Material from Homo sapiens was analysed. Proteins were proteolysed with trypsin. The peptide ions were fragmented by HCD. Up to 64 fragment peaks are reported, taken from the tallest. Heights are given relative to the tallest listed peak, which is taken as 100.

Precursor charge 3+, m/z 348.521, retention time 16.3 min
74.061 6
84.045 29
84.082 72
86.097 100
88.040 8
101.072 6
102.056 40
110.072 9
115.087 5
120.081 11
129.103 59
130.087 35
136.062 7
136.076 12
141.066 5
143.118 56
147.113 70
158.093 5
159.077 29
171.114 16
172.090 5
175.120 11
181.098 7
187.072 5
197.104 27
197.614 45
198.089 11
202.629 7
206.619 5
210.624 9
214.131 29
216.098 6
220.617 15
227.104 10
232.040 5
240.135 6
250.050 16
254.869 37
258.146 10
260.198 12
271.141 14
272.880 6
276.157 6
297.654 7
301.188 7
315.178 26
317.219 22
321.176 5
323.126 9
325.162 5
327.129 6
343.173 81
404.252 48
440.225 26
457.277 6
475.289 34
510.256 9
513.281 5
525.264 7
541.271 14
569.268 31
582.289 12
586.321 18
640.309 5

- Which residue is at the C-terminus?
  Residue: lysine (K).

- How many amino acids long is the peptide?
  A total of 10 residues.

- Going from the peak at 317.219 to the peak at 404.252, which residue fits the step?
  The gap is 87.033, which matches serine (S), residue mass 87.032.

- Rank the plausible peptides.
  {"GREPEASGLK": "firm"}

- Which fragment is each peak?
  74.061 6 y1 2+
84.045 29 imm(E-H2O)
84.082 72 imm(K-NH3)
86.097 100 imm(L/I)
88.040 8 ?
101.072 6 ?
102.056 40 imm(E)
110.072 9 ?
115.087 5 ?
120.081 11 ?
129.103 59 y1-H2O
130.087 35 y1-NH3
136.062 7 ?
136.076 12 ?
141.066 5 internal AS-H2O
143.118 56 internal GL-CO
147.113 70 y1
158.093 5 ?
159.077 29 internal AS
171.114 16 internal GL
172.090 5 b3 2+
175.120 11 ?
181.098 7 ?
187.072 5 ?
197.104 27 b2-NH3
197.614 45 ?
198.089 11 internal ASG-H2O
202.629 7 y4 2+
206.619 5 ?
210.624 9 ?
214.131 29 b2
216.098 6 internal ASG
220.617 15 b4 2+
227.104 10 internal EP
232.040 5 ?
240.135 6 internal SGL-H2O
250.050 16 ?
254.869 37 ?
258.146 10 internal SGL
260.198 12 y2
271.141 14 ?
272.880 6 ?
276.157 6 ?
297.654 7 ?
301.188 7 ?
315.178 26 a3
317.219 22 y3
321.176 5 ?
323.126 9 ?
325.162 5 b3-H2O
327.129 6 ?
343.173 81 b3
404.252 48 y4
440.225 26 b4
457.277 6 y5-H2O
475.289 34 y5
510.256 9 ?
513.281 5 ?
525.264 7 ?
541.271 14 a5
569.268 31 b5
582.289 12 ?
586.321 18 y6-H2O
640.309 5 b6

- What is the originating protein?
  Ribosomal RNA processing protein 1 homolog B (RRP1B, Q14684), residues 428 to 437.

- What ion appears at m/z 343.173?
  m/z: 343.173 | Ion: b3 | Description: the first 3 residues (GRE), charge 1+

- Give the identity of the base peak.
  Ion imm(L/I) is the peak at m/z 86.097: the immonium ion of leucine or isoleucine.